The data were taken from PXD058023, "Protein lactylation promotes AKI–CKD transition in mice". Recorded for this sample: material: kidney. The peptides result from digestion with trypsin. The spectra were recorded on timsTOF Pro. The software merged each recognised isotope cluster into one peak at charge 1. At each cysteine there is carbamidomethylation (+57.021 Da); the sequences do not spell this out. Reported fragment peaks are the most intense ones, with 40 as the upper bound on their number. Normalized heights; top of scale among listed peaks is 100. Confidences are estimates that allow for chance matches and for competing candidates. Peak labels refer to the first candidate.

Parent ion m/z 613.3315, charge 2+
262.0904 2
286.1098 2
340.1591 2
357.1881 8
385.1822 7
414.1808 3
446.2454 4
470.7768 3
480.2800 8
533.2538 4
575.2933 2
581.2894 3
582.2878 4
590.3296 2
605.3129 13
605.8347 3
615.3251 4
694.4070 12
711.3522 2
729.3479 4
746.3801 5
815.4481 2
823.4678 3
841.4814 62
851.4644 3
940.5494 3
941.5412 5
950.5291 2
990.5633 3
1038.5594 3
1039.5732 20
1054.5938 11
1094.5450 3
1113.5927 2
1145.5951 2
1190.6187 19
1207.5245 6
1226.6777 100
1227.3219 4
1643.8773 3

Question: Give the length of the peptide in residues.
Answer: It has 10 residues.

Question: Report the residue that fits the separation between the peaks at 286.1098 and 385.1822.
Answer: Peak-to-peak difference 99.0724; matches valine (V), residue mass 99.0684.

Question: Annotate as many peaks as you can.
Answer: 480.28 [y4]; 694.41 [y5 +K[hydroxyisobutyryl]]; 841.48 [y6 +F]; 940.55 [y7 +V]; 470.78 [y7^2]; 1054.59 [y8 +N]; 286.11 [b3 +GNN]; 385.18 [b4 +V]; 746.38 [b6 +FK[hydroxyisobutyryl]]; 729.35 [b6-NH3]; 357.19 [a4]; 582.29 [FK[hydroxyisobutyryl]GY internal]

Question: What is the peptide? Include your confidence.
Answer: GNNVFK[hydroxyisobutyryl]GYLK
Confidence in the match: 0.90

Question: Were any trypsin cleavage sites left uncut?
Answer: No missed sites.